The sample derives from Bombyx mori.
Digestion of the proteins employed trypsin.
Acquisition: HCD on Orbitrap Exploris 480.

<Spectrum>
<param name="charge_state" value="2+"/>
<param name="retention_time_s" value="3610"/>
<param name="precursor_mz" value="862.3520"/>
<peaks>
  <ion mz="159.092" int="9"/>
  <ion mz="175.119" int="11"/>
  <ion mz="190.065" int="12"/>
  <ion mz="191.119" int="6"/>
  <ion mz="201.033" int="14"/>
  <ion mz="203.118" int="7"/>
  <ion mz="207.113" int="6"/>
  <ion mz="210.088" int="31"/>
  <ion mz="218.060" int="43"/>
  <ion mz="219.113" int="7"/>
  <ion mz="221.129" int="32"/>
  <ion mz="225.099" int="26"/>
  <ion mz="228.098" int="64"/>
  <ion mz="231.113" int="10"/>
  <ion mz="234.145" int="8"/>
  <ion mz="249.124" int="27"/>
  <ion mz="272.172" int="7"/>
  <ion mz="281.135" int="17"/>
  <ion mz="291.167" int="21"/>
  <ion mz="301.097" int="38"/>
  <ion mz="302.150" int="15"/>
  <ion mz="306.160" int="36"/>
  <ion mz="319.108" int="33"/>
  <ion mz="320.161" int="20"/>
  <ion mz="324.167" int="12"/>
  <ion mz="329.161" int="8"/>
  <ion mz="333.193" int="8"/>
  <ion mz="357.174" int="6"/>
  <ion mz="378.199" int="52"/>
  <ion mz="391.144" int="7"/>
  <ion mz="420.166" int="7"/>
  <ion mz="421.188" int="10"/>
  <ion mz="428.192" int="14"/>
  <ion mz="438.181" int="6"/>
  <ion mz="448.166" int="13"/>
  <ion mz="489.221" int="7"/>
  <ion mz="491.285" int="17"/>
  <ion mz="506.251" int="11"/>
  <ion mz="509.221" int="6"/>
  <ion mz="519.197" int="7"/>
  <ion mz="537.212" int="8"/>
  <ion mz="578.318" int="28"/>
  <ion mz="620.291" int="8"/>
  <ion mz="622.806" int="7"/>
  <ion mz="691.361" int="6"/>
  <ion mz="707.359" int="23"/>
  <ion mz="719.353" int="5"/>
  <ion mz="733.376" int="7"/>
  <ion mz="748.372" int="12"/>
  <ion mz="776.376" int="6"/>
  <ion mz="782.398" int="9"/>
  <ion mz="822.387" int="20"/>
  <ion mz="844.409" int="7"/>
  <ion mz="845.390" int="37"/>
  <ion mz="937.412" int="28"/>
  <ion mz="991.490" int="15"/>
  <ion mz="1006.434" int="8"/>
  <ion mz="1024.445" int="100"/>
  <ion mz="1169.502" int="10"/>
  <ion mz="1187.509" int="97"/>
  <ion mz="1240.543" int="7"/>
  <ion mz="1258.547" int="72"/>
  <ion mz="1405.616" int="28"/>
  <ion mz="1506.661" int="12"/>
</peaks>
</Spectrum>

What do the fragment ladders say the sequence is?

The precursor m/z of 862.3520 at charge 2+ translates to a neutral mass of 1722.689 Da.

y ions in order from the C-terminus, measured from water plus a proton (19.018):
y2 234.145: +215.127 = a gap (could be K + S, in either order)
y3 291.167: +57.022 = G
y4 378.199: +87.032 = S
y5 491.285: +113.086 = L/I
y6 578.318: +87.033 = S
y7 707.359: +129.041 = E
y8 822.387: +115.028 = D
y9 937.412: +115.025 = D
y10 1024.445: +87.033 = S
y11 1187.509: +163.064 = Y
y12 1258.547: +71.038 = A
y13 1405.616: +147.069 = F
y14 1506.661: +101.045 = T
Subtract the last y ion from the whole peptide (MH+): 217.04 = a gap (could be C(+57.02) + G, in either order)

b series, N-terminal residue first, counted from a proton (1.007):
b2 218.060: +217.053 = a gap (could be C(+57.02) + G, in either order)
b3 319.108: +101.048 = T
b5 537.212: +218.104 = a gap (could be A + F, in either order)

These steps get as far as <gap 217.053>TFAYSDDESLSG<gap 215.127>, leaving the gaps open. Each L may be isoleucine.

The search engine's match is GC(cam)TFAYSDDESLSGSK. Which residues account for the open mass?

GC(cam) weighs 217.052, for the gap of 217.053.
SK weighs 215.127, for the gap of 215.127.
Peptide mass: 1722.704 Da (calculated).

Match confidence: 90%
Peak annotations:
234.145: y2 +SK
291.167: y3 +G
378.199: y4 +S
491.285: y5 +L
578.318: y6 +S
707.359: y7 +E
822.387: y8 +D
937.412: y9 +D
1024.445: y10 +S
1187.509: y11 +Y
1258.547: y12 +A
1405.616: y13 +F
1506.661: y14 +T
218.060: b2 +GC(cam)
319.108: b3 +T
537.212: b5 +FA
1006.434: y10-H2O
1169.502: y11-H2O
1240.543: y12-H2O
301.097: b3-H2O
448.166: b4-H2O
190.065: a2
509.221: a5
191.119: int FA-CO
219.113: int FA
221.129: int TF-CO
231.113: int TF-H2O
249.124: int TF
302.150: int TFA-H2O
320.161: int TFA